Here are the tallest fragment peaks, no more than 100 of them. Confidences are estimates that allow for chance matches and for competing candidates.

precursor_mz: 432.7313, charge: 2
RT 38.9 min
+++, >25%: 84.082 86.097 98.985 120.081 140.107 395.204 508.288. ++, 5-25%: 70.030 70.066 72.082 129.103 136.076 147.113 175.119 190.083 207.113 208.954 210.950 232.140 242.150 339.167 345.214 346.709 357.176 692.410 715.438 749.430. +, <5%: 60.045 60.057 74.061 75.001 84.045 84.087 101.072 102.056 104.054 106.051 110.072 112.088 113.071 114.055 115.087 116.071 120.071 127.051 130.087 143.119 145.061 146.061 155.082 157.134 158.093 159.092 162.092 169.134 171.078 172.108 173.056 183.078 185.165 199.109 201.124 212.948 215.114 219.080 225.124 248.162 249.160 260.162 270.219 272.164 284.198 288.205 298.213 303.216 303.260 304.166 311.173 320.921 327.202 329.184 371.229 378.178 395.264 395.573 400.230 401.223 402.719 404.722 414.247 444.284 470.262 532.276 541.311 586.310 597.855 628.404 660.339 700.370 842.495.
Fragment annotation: y1 (175.12), y2 (232.14), y3 (395.20), y4 (508.29), y5 (692.41), y5^2+ (346.71), y6 (749.43), b2 (173.06), b3 (357.18), b4 (470.26), y1-NH3 (158.09), y2-NH3 (215.11), y3-NH3 (378.18), b3-H2O (339.17), a2 (145.06), a3 (329.18), immonium L/I (86.10), immonium R-NH3 (112.09), immonium Y (136.08)
Top candidate: DGK[+56.0262]LYGR
Conf.: strong
Calculated mass: 863.4501 Da | Error: -2.4 ppm | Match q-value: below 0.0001

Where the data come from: The material is from Homo sapiens. Conditions of this sample: strain: U2OS; material: cells (histone gel bands from total extract). Cleaved with trypsin. The fragmentation method was HCD, and the measurements were made on Q Exactive HF.